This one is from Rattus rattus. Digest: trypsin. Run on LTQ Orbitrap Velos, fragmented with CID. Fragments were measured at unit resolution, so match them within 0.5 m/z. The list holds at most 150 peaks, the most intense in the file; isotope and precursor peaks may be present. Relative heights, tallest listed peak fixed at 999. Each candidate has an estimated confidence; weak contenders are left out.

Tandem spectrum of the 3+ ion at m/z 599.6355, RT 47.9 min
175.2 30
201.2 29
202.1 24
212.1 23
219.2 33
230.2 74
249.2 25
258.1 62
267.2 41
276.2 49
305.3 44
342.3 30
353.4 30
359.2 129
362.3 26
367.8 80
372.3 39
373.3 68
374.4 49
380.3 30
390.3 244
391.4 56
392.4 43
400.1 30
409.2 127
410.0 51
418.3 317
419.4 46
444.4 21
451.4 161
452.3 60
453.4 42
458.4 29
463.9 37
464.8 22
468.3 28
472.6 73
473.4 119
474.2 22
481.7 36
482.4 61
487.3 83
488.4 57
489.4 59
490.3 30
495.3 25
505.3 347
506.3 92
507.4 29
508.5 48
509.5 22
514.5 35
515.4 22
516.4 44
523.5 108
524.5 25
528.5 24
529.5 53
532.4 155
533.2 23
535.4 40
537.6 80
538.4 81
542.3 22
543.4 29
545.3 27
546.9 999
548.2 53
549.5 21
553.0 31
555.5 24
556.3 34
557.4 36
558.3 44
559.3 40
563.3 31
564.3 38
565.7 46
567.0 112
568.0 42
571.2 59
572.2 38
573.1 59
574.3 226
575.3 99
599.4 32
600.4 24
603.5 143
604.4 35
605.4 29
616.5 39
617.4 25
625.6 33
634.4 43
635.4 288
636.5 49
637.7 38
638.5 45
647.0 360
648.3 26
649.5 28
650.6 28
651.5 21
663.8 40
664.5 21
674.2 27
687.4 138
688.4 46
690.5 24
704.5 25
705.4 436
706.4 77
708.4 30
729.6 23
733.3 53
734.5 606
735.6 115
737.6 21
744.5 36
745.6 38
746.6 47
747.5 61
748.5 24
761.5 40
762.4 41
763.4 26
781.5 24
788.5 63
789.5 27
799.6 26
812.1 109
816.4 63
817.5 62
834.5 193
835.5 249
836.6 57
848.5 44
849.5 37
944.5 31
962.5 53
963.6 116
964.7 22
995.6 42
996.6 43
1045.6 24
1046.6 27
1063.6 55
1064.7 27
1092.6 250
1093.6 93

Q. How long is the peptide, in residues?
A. Residues: 13.

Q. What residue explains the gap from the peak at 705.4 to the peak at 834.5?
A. gap=129.1; residue=glutamate (E); residue mass=129.0

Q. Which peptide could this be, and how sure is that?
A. [iTRAQ8plex]-SNEVTQEISDNTR (firm, 99%)

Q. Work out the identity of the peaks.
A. y1 (175.2), y2 (276.2), y3 (390.3), y3 M+1 (391.4), y4-18 (487.3), y4 (505.3), y9-18^2+ (523.5), y9^2+ (532.4), b7^2+ (546.9), y5-18 (574.3), b8^2+ (603.5), b3 (635.4), b3 M+1 (636.5), b9^2+ (647.0), y6-18 (687.4), y6 (705.4), b4 (734.5), b4 M+1 (735.6), b12^2+ (812.1), y7 (834.5), b5 (835.5), b5 M+1 (836.6), y8 (962.5), b6 (963.6), b6 M+1 (964.7), y9 (1063.6), y9 M+1 (1064.7), b7 (1092.6), b7 M+1 (1093.6)

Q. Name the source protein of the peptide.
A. Mitogen-activated protein kinase kinase kinase kinase 3 (Map4k3, Q924I2, Rattus norvegicus), residues 824 to 836.

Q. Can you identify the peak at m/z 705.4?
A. m/z 705.4 is identified as y6, representing the last 6 residues (ISDNTR), charge 1+.

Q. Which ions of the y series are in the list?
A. y1, y2, y3, y4, y6, y7, y8 and y9.